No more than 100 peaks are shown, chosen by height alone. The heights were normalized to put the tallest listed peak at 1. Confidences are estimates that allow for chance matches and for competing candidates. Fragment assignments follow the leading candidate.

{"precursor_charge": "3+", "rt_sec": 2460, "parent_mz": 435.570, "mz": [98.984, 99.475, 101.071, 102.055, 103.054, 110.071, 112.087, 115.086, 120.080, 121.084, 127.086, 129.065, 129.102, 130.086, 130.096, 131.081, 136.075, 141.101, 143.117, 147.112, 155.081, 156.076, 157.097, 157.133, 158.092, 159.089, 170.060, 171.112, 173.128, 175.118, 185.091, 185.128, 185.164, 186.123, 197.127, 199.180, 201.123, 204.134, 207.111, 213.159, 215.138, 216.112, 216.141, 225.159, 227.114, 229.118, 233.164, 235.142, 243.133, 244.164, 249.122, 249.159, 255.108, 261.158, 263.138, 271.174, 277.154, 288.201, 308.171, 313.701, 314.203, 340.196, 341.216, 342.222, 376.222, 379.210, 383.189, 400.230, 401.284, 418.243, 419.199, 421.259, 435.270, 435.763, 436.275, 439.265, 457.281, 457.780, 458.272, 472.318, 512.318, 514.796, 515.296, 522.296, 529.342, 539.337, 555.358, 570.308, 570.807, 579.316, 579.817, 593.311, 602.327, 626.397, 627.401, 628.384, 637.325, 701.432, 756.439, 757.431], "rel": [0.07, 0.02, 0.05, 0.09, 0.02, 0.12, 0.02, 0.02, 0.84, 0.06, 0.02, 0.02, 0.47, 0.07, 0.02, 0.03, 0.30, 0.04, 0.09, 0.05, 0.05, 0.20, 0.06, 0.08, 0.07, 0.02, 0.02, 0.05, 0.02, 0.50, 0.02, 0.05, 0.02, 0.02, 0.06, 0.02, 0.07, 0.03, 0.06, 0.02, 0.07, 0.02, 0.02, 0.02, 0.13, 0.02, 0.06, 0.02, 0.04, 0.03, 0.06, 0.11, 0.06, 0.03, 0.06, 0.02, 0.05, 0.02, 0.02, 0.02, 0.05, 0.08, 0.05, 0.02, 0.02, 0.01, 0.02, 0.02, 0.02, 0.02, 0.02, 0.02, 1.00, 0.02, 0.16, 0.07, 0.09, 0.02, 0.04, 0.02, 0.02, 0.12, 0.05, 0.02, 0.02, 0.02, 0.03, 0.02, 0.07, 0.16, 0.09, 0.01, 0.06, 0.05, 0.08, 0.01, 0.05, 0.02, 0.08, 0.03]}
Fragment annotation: 120.080 [imm F], 175.118 [y1], 579.316 [y9(2+)], 514.796 [y8(2+)], 457.281 [y7(2+)], 102.055 [imm E], 579.817 [y9(2+) 13C], 570.807 [y9-17(2+)], 158.092 [y1-17], 121.084 [imm F 13C], 249.122 [a2], 515.296 [y8(2+) 13C], 101.071 [imm Q], 288.201 [y2], 271.174 [y2-17], 570.308 [y9-18(2+)], 529.342 [y4], 112.087 [imm R-17], 401.284 [y3], 457.780 [y7(2+) 13C], 512.318 [y4-17]
Possible identities:
* FEDRVEQLLR, probability 0.99
Modified residues: none
Intensity explained: 32%
Bond coverage: 7 of 9
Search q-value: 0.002
Taxon: Phaeodactylum tricornutum
Observed mass: 1303.688 Da

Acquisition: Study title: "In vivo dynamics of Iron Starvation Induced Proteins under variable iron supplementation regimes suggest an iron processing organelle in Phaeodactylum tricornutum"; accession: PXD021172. Organism: Phaeodactylum tricornutum. The sample: material: cells. Digest: trypsin. Data were collected on Q Exactive Plus.